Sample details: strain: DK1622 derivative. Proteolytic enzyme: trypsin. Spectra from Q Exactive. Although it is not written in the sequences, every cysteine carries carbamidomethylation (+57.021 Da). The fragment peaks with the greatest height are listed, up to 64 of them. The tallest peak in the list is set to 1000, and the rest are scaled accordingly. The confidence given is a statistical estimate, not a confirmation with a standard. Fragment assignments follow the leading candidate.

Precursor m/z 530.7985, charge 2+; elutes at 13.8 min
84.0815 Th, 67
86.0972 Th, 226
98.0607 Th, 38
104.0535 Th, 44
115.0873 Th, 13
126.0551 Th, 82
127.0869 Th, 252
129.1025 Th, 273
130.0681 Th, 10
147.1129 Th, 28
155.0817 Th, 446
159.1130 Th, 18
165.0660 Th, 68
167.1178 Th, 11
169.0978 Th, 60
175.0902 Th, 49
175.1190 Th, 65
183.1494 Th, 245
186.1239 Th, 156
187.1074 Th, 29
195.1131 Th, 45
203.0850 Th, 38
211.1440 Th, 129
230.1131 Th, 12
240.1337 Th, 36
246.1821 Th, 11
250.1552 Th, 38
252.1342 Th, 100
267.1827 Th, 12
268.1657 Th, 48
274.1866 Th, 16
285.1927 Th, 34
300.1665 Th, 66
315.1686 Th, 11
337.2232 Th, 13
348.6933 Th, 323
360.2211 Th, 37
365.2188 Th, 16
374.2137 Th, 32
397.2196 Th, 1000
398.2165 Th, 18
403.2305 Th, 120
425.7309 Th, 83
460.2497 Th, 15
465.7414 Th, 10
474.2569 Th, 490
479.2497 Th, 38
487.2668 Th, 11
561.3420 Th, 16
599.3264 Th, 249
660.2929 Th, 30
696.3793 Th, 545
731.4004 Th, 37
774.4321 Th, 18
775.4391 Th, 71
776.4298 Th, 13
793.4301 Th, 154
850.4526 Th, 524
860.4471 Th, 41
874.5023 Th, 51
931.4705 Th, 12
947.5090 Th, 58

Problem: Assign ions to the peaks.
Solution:
175.1190: y1 +R
374.2137: y3 +AQ
599.3264: y5 +PQ
300.1665: y5^2
696.3793: y6 +P
348.6933: y6^2
793.4301: y7 +P
397.2196: y7^2
850.4526: y8 +G
425.7309: y8^2
947.5090: y9 +P
474.2569: y9^2
211.1440: b2 +LP
268.1657: b3 +G
365.2188: b4 +P
465.7414: y9-17^2
250.1552: b3-18
183.1494: a2
337.2232: a4
127.0869: internal-PG-28
155.0817: internal-PG
167.1178: internal-PP-28
195.1131: internal-PP
252.1342: internal-PGP
86.0972: immonium L/I

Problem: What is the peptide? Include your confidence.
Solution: LPGPPPQAQR
Confidence in the match: very high, 99%

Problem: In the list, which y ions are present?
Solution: y1, y3, y5, y6, y7, y8 and y9.

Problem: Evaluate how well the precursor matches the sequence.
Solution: Error in ppm: -0.1 (calculated m/z 530.7985).